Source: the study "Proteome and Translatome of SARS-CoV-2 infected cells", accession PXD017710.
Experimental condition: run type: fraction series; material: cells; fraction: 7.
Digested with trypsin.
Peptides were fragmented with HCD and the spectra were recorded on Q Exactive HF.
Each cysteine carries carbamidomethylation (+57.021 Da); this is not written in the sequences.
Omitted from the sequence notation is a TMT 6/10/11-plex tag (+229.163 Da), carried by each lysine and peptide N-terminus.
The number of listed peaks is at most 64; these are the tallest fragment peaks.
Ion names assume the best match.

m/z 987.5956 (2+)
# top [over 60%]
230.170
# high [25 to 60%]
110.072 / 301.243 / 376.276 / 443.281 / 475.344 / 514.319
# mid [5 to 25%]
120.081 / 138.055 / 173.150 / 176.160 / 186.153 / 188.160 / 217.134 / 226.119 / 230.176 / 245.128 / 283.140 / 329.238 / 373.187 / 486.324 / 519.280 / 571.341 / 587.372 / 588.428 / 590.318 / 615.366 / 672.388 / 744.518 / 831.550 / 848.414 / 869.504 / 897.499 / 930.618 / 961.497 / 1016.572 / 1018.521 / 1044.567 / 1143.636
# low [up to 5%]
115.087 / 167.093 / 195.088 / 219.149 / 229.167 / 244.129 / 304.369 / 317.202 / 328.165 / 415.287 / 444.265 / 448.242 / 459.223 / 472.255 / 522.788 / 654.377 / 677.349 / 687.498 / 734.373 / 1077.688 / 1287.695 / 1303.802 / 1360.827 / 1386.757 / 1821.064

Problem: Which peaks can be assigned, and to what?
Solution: [(120.081, "imm(F)"), (226.119, "int. PQ"), (230.170, "intact tag"), (244.129, "int. VSG"), (283.140, "int. GPQ"), (301.243, "a1"), (329.238, "b1"), (373.187, "int. PQF"), (376.276, "y1"), (415.287, "a2"), (443.281, "b2"), (472.255, "int. PQFV"), (475.344, "y2"), (486.324, "a3"), (514.319, "b3"), (587.372, "a4"), (588.428, "y3"), (615.366, "b4"), (654.377, "b5-H2O"), (672.388, "b5"), (687.498, "y4"), (744.518, "y5"), (831.550, "y6"), (869.504, "a7"), (897.499, "b7"), (930.618, "y7"), (1016.572, "a8"), (1044.567, "b8"), (1077.688, "y8"), (1143.636, "b9"), (1287.695, "b11"), (1386.757, "b12")]

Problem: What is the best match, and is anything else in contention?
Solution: VNATGPQFVSGVIVK - near certain, 99%
Probably mixed in: SMAASGNLGHTPFVDEL, 2+, precursor 988.00. Ions: b2 448.242, b3 519.280, b4 590.318, b5 677.349, b6 734.373, b7 848.414, b8 961.497, b9 1018.521